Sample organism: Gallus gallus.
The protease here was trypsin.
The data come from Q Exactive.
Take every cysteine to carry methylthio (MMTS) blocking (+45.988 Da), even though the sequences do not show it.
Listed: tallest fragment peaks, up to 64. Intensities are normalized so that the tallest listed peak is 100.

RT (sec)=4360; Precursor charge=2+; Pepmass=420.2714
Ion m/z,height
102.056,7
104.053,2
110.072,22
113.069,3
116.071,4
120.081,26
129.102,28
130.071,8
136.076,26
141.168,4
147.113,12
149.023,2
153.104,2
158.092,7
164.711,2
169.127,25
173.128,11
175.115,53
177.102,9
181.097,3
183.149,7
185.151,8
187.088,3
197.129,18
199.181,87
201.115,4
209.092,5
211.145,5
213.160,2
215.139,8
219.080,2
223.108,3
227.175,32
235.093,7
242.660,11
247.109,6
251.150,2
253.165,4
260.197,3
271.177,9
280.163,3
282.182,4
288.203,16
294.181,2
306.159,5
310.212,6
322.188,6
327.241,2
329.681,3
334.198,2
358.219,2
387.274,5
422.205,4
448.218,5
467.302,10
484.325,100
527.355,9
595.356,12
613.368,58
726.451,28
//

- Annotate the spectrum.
  288.20 → y2
387.27 → y3
484.33 → y4
613.37 → y5
726.45 → y6
227.18 → b2
158.09 → y1-NH3
271.18 → y2-NH3
467.30 → y4-NH3
595.36 → y5-H2O
199.18 → a2
197.13 → int PV
213.16 → int VL
310.21 → int PVL
102.06 → Imm-E

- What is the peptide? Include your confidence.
    LLEPVLR - high

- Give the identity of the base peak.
  m/z 484.325 is labelled y4, which refers to the last 4 residues (PVLR), charge 1+.